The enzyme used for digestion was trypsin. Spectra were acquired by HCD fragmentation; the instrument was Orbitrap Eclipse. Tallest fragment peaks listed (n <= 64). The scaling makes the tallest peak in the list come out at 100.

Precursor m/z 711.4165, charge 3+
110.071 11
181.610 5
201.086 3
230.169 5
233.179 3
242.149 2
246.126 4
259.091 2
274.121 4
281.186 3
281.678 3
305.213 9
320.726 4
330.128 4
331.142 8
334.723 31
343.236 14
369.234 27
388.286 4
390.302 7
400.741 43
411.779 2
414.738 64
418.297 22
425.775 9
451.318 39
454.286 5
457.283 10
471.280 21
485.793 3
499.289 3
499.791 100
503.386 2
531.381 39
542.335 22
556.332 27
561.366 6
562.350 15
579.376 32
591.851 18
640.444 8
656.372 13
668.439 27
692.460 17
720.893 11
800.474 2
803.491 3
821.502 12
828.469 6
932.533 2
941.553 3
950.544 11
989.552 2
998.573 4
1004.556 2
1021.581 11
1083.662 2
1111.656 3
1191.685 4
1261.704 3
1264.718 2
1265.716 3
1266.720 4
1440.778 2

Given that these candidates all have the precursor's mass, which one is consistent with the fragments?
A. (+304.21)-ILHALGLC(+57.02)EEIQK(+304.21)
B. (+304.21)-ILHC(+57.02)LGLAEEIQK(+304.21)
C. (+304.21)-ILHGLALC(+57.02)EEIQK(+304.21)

(+304.21)-ILHC(+57.02)LGLAEEIQK(+304.21), labeled B. Matches among the b and y ions: 13 for A, 23 for B and 13 for C.

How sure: 0.99
Annotation: y1 (451.318) | y2 (579.376) | y3 (692.460) | y4 (821.502) | y5 (950.544) | y6 (1021.581) | y8 (1191.685) | b1 (418.297) | b2 (531.381) | b3 (668.439) | b3++ (334.723) | b4 (828.469) | b4++ (414.738) | b5 (941.553) | b5++ (471.280) | b6 (998.573) | b6++ (499.791) | b7 (1111.656) | b7++ (556.332) | b8++ (591.851) | b9++ (656.372) | b10 (1440.778) | b10++ (720.893) | y2-H2O (561.366) | y2-NH3 (562.350) | y2-NH3++ (281.678) | y4-H2O (803.491) | y5-H2O (932.533) | y6-NH3 (1004.556) | a1 (390.302) | a2 (503.386) | a3 (640.444) | a4 (800.474) | a7 (1083.662) | int. AE (201.086) | int. IQ (242.149) | int. C(+57.02)L-CO (246.126) | int. EE (259.091) | int. C(+57.02)L (274.121) | int. AEE (330.128) | int. C(+57.02)LG (331.142) | imm(H) (110.071) | cleaved tag (305.213)